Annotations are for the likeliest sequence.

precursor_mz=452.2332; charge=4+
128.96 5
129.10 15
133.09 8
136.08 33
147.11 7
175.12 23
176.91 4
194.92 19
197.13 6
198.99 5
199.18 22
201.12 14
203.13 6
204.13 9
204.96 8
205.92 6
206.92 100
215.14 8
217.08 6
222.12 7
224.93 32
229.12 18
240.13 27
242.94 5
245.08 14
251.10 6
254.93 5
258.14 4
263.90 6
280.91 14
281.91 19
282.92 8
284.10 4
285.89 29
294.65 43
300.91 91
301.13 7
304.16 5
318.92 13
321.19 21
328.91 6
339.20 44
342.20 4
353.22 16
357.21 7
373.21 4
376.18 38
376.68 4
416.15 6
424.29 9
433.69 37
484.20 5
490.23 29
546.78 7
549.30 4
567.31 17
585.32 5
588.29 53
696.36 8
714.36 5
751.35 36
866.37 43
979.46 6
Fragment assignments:
y1 +R 175.12
y2 +E 304.16
y4 +HF 588.29
y4++ 294.65
y5 +Y 751.35
y5++ 376.18
y6 +D 866.37
y6++ 433.69
y7 +L 979.46
y7++ 490.23
y8++ +L 546.78
b2 +EK 258.14
b3 +V 357.21
b5 +LD 585.32
b6 +E 714.36
b2-H2O 240.13
b3-H2O 339.20
b5-H2O 567.31
b6-H2O 696.36
LD-CO internal 201.12
DE-CO internal 217.08
LD internal 229.12
DE internal 245.08
YH internal 301.13
LLD internal 342.20
DYH internal 416.15
imm(Y) 136.08
Best hit: EKVLDELLDYHFER
Match confidence: 99%
Could also be: none
Theoretical neutral mass: 1804.8996 Da
Precursor mass error: +2.3 ppm
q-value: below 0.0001
From protein: Squalene epoxidase ERG1 (ERG1, P32476)
Organism: Saccharomyces cerevisiae

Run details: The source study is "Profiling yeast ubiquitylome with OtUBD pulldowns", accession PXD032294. Sample from Saccharomyces cerevisiae. Yeast grown in YPD to mid-log phase and lysed by cryogrinding with NEM. Lysate was native or urea-denatured, then pulled down with OtUBD or control resin and eluted with glycine pH 2.5. Proteins were MMTS-alkylated, trypsin-digested and analysed by LC-MS/MS on a Q Exactive. Protease for the digest: trypsin. For these measurements the instrument was Q Exactive.